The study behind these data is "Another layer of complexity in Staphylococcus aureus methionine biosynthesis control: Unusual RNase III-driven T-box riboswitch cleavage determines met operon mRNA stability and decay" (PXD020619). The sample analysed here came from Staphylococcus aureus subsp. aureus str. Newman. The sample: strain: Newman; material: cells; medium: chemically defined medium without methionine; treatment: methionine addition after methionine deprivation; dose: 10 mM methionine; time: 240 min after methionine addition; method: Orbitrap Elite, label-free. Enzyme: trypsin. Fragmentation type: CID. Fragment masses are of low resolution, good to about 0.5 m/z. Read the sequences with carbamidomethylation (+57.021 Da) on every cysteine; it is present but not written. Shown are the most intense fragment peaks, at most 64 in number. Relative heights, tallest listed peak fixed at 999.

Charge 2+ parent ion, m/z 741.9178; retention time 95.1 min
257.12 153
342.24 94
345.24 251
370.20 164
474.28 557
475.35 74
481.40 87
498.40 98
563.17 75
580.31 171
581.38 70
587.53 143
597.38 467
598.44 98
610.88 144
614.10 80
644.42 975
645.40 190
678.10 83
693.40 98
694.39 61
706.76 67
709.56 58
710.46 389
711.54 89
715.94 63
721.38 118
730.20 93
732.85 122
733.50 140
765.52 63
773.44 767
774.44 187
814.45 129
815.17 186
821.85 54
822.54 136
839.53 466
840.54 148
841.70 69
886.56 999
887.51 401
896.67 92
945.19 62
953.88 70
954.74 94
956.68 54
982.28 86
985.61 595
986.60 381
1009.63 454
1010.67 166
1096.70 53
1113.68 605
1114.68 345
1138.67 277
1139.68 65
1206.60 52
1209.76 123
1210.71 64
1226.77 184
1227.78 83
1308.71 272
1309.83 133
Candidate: AGQIQVLEGLEAVR
Assignment confidence: almost certain, 99%
Modifications: none; Theoretical neutral mass: 1481.8202 Da; Precursor mass error: +0.6 ppm; Backbone bonds with an ion: 11 of 13; Precursor neutral mass: 1481.821 Da
Assigned peaks: {"b3+": 257.12, "a4+": 342.24, "y3+": 345.24, "b4+": 370.20, "y4+": 474.28, "y4+ isotope": 475.35, "b5-NH3+": 481.40, "b5+": 498.40, "b6-NH3+": 580.31, "b6-NH3+ isotope": 581.38, "y5+": 587.53, "b6+": 597.38, "b6+ isotope": 598.44, "y11++": 614.10, "y6+": 644.42, "y6+ isotope": 645.40, "y12++": 678.10, "b7-NH3+": 693.40, "b7+": 710.46, "b7+ isotope": 711.54, "precursor-H2O++": 732.85, "y7+": 773.44, "y7+ isotope": 774.44, "b8-NH3+": 822.54, "b8+": 839.53, "b8+ isotope": 840.54, "y8+": 886.56, "y8+ isotope": 887.51, "b9+": 896.67, "y9+": 985.61, "y9+ isotope": 986.60, "b10+": 1009.63, "b10+ isotope": 1010.67, "y10-NH3+": 1096.70, "y10+": 1113.68, "y10+ isotope": 1114.68, "b11+": 1138.67, "b11+ isotope": 1139.68, "b12+ or y11-NH3+": 1209.76, "y11+": 1226.77, "y11+ isotope": 1227.78, "b13+": 1308.71, "b13+ isotope": 1309.83}